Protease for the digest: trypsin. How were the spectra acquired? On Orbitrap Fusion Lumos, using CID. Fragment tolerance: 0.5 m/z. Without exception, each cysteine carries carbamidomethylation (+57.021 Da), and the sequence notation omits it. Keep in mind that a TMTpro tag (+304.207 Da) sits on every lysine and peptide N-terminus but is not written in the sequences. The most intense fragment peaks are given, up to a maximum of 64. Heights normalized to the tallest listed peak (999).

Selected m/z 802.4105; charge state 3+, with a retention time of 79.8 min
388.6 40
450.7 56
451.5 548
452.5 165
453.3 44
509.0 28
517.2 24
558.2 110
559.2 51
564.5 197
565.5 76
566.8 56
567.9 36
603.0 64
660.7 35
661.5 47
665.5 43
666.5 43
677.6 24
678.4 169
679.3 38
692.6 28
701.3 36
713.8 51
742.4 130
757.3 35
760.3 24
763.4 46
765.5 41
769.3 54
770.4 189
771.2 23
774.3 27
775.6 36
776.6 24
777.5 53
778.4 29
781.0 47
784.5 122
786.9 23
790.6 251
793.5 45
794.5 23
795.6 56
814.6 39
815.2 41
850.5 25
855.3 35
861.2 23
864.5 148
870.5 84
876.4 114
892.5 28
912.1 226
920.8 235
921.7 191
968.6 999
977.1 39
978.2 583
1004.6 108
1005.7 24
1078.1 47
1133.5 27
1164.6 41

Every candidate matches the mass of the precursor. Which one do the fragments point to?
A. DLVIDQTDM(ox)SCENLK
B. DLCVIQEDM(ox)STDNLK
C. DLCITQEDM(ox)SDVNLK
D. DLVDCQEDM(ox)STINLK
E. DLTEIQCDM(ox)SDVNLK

The peptide is DLTEIQCDM(ox)SDVNLK (E).

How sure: very strong, 99%
Peak identities:
  451.5 y1
  452.5 y1 isotope
  564.5 y2
  565.5 y2 isotope
  678.4 y3
  679.3 y3 isotope
  763.4 b4
  765.5 y10^2
  777.5 y4
  778.4 y4 isotope
  864.5 b12^2
  876.4 b5
  892.5 y5
  978.2 b14^2
  1004.6 b6
  1005.7 b6 isotope
  1164.6 b7